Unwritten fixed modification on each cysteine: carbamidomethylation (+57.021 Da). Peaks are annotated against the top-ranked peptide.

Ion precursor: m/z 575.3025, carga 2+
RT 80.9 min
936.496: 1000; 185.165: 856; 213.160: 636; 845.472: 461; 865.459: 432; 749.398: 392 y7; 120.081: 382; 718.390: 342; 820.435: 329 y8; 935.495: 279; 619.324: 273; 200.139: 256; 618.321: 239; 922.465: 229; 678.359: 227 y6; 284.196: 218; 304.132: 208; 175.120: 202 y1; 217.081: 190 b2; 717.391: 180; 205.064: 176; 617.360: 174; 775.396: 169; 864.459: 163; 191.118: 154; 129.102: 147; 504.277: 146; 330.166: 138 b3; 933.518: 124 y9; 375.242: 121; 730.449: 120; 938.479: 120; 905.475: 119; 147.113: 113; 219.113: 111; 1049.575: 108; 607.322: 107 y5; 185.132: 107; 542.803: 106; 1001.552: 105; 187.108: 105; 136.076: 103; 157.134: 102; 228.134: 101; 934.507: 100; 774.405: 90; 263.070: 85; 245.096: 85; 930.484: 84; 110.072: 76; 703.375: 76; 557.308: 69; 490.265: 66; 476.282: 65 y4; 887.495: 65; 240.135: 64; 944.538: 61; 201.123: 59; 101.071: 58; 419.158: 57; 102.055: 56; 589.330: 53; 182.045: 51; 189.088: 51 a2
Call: TDLAAAMTLSR (99%)
PTMs: none | Molecular formula: C47H84N14O17S | Stretches of unproven order: T1-D2, T8-S10
Likely co-fragmented peptide: M[Oxidation]GVDLIETVR (2+), giving 205.064: b2, 304.132: b3, 419.158: b4, 504.277: y4, 617.360: y5, 730.449: y6, 845.472: y7, 944.538: y8

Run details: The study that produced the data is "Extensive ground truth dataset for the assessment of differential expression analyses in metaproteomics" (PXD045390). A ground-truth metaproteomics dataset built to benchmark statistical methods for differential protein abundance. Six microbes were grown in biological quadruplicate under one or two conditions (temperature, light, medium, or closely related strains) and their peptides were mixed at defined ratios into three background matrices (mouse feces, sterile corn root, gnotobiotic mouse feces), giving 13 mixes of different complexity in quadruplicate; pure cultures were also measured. Protease used: trypsin. Spectra were acquired by HCD fragmentation; the instrument was Orbitrap Exploris 480.